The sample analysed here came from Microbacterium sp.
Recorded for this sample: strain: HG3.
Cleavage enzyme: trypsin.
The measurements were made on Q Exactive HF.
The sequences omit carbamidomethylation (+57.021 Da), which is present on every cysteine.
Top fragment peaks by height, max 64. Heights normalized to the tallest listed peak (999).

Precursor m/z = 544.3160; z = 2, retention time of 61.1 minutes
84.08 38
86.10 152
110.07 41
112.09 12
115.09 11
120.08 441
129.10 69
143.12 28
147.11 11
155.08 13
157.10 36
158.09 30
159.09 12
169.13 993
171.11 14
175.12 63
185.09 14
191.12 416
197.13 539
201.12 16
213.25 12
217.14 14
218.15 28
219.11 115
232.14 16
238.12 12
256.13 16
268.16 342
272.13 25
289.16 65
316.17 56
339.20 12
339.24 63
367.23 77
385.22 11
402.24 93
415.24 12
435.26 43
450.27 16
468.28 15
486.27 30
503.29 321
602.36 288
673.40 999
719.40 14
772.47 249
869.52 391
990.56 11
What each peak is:
175.12 → y(1) +R
232.14 → y(2) +G
289.16 → y(3) +G
402.24 → y(4) +I
503.29 → y(5) +T
602.36 → y(6) +V
673.40 → y(7) +A
772.47 → y(8) +V
869.52 → y(9) +P
435.26 → y(9)²⁺
219.11 → b(2) +AF
316.17 → b(3) +P
415.24 → b(4) +V
486.27 → b(5) +A
158.09 → y(1)-NH3
272.13 → y(3)-NH3
385.22 → y(4)-NH3
191.12 → a(2)
143.12 → internal VA-CO
169.13 → internal PV-CO
171.11 → internal VA
197.13 → internal PV
201.12 → internal VT
268.16 → internal PVA
367.23 → internal PVAV
468.28 → internal PVAVT
86.10 → imm. L/I
112.09 → imm. R-NH3
120.08 → imm. F
Ranked matches:
1) AFPVAVTIGGR, 99%
Modified residues: none
Elemental formula: C50H82N14O13
Precursor error: -1.0 ppm
Matched intensity: 93%
Backbone bonds with an ion: 9 of 10